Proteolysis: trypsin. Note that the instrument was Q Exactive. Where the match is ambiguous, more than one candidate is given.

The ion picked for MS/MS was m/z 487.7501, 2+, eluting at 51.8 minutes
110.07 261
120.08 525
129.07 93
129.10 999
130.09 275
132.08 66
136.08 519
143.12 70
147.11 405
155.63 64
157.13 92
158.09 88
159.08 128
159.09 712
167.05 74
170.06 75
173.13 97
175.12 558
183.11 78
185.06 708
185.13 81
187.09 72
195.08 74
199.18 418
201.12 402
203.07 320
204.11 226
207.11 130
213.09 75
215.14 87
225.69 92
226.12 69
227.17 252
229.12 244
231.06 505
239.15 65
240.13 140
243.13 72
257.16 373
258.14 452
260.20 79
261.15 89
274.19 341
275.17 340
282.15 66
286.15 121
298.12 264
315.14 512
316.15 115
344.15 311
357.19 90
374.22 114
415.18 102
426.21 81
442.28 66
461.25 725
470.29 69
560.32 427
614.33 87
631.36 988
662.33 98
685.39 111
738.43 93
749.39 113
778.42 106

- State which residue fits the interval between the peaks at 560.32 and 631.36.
  Between the peaks lies a gap of 71.04, matching alanine (A), for which the residue mass is 71.04.

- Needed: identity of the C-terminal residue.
  Lysine, i.e. K.

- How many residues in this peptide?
  A total of 8 residues.

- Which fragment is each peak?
  y1+ (147.11); y2+ (275.17); y3+ (461.25); y4+ (560.32); y5+ (631.36); b2+ (231.06); b3+ (344.15); b4+ (415.18); y1-H2O+ (129.10); y1-NH3+ (130.09); y2-H2O+ (257.16); y2-NH3+ (258.14); y5-NH3+ (614.33); a2+ (203.07); a3+ (316.15); AVW internal (357.19); imm(W) (159.09)

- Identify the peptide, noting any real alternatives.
  DDIAVWQK
Probability correct: 99%

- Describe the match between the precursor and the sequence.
  Taking 487.7507 as the calculated m/z, the error equals -1.3 ppm.

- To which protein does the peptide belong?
  Methyltransferase (LOC101251208, A0A3Q7IMD4), residues 338 to 345.

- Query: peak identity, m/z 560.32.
  At m/z 560.32: y4+, corresponding to the last 4 residues (VWQK), charge 1+.